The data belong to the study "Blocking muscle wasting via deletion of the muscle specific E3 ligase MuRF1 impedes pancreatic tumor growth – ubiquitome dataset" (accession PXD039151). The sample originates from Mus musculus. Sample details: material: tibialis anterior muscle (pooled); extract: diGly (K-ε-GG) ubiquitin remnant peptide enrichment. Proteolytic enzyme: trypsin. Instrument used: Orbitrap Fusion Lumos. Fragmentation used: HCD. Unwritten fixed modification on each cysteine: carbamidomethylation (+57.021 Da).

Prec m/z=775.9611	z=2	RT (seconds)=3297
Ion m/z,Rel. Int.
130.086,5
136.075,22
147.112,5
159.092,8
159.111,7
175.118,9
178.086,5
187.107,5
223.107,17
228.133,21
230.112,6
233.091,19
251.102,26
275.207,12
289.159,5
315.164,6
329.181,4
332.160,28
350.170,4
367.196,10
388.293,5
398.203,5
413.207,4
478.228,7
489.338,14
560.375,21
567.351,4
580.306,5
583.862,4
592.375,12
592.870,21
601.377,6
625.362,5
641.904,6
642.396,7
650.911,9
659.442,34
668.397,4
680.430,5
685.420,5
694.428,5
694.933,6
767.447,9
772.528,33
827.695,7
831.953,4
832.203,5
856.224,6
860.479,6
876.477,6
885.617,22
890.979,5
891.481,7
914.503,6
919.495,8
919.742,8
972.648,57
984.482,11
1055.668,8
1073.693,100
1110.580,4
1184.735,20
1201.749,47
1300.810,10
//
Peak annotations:
147.112: y1 +K
275.207: y2 +K
388.293: y3 +L
489.338: y4 +T
560.375: y5 +A
659.442: y6 +V
772.528: y7 +I
885.617: y8 +L
972.648: y9 +S
1073.693: y10 +T
1201.749: y11 +Q
601.377: y11²⁺
1300.810: y12 +V
650.911: y12²⁺
694.428: y13²⁺ +S
251.102: b2 +YS
350.170: b3 +V
478.228: b4 +Q
130.086: y1-NH3
592.375: y11-H2O²⁺
592.870: y11-NH3²⁺
641.904: y12-H2O²⁺
642.396: y12-NH3²⁺
685.420: y13-H2O²⁺
233.091: b2-H2O
332.160: b3-H2O
223.107: a2
767.447: precursor-NH3²⁺
159.111: int. SV-CO
187.107: int. SV
228.133: int. VQ
230.112: int. QT
315.164: int. SVQ
329.181: int. VQT
136.075: immonium Y
694.933: y13²⁺ isotope
Best hit: YSVQTSLIVATLKK [99%]
Modifications: none
Elemental formula: C71H123N17O21
Monoisotopic mass: 1549.9079 Da
Intensity explained: 77%
Bond coverage: 13 of 13
Protein match: Ryanodine receptor 1 (Ryr1, E9PZQ0)
Position in protein: 3504-3517